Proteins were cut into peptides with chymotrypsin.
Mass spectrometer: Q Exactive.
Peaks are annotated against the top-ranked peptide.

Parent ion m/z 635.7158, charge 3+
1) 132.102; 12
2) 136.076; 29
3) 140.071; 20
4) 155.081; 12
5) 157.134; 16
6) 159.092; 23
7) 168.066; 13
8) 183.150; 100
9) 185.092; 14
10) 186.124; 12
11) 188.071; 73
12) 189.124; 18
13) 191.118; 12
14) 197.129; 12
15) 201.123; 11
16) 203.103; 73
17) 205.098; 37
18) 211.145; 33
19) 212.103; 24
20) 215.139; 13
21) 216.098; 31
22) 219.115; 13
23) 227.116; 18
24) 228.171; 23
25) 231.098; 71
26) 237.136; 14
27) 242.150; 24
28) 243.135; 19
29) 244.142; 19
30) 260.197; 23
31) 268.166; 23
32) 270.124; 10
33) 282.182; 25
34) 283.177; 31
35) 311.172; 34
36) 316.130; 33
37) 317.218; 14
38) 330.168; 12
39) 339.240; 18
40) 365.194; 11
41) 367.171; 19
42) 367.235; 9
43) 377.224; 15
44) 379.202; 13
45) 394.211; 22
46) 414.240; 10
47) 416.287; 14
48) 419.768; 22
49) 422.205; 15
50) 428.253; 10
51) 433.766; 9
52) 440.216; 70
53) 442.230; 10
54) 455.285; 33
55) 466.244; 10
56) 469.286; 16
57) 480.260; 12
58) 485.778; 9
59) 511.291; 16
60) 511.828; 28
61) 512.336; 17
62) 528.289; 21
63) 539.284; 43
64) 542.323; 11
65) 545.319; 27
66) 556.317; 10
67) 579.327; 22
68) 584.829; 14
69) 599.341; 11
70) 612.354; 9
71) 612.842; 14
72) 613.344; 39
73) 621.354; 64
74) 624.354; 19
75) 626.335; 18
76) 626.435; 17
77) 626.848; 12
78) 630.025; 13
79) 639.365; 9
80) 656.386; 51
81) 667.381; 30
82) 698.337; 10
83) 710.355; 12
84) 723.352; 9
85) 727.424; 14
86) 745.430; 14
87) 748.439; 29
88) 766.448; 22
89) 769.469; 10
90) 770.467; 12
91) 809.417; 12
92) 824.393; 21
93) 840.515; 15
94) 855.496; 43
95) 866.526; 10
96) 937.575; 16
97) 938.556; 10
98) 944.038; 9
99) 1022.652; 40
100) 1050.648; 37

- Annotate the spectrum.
  189.124 y2 | 227.116 b2-17 | 244.142 b2 | 317.218 y3 | 377.224 b7^2 | 414.240 b4 | 416.287 y4 | 428.253 y9^2 | 433.766 b8^2 | 469.286 b9^2 | 528.289 b5 | 639.365 b6-17 | 656.386 b6 | 745.430 b15^2 | 766.448 y16-17^2 | 855.496 y9 | 866.526 b8 | 937.575 b9 | 1022.652 a10 | 1050.648 b10

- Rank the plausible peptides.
  #1 SRIGNKPIAIPGGVEVKVA (0.99)

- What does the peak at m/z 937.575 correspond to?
  Peak at m/z 937.575, assigned b9: the first 9 residues (SRIGNKPIA), charge 1+.

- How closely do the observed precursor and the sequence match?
  By calculation the m/z is 635.7142, which means an error of +2.5 ppm.

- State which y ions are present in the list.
  y2, y3, y4 and y9.